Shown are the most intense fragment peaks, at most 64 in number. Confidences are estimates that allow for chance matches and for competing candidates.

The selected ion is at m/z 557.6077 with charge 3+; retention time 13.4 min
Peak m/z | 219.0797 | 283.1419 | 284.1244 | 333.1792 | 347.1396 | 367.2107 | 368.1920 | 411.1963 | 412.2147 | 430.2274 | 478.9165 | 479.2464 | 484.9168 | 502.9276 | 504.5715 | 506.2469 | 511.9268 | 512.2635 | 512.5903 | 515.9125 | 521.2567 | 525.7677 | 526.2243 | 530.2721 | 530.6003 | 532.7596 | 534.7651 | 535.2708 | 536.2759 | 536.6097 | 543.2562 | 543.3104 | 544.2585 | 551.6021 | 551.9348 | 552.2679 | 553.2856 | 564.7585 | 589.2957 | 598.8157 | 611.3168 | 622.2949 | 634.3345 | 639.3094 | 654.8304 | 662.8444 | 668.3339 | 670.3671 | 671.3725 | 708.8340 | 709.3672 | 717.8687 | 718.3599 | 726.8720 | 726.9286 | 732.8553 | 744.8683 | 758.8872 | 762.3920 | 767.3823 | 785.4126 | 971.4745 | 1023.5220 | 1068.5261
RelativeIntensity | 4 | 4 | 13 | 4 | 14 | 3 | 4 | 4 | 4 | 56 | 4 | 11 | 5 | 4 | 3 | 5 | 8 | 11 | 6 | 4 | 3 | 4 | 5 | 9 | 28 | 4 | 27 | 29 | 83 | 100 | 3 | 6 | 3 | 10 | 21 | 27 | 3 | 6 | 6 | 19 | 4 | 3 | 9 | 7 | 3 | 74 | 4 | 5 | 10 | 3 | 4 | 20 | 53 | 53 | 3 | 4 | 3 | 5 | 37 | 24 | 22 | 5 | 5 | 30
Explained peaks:
333.18 y3 +GEK
430.23 y4 +P
543.31 y5 +L
671.37 y6 +Q
785.41 y8 +GG
971.47 y10 +GE
1068.53 y11 +P
534.77 y11^2
598.82 y12^2 +K
634.33 y13^2 +A
662.84 y14^2 +G
726.87 y15^2 +Q
484.92 y15^3
762.39 y16^2 +A
219.08 b2 +M(+15.99)A
347.14 b3 +Q
564.76 b12^2
412.21 y4-H2O
525.77 y11-H2O^2
717.87 y15-H2O^2
718.36 y15-NH3^2
411.20 b5-CH4SO
536.28 prec-CH4SO^3
551.60 prec-H2O^3
551.93 prec-NH3^3
284.12 internal PGE
526.22 internal PGEGGQ
535.27 y11^2+i
536.61 prec-CH4SO^3+i
552.27 prec-NH3^3+i
First choice: M(+15.99)AQGAKPGEGGQLPGEK
Probability correct: 99%
Modifications: oxidation on M1; Elemental formula: C69H115N21O25S; Monoisotopic mass: 1669.8094 Da; Explained intensity: 79%; Neutral mass: 1669.801 Da; Order not fixed by the main ion series: G8-E9, G15-K17

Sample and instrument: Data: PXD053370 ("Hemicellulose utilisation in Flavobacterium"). Sample source (organism): Flavobacterium sp. F52. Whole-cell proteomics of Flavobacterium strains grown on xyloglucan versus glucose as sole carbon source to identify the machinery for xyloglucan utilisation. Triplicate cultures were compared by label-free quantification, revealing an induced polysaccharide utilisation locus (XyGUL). Recorded for this sample: material: whole cells; medium: minimal A medium with glucose. Protein cleavage by trypsin. The instrument in this experiment was Orbitrap Fusion.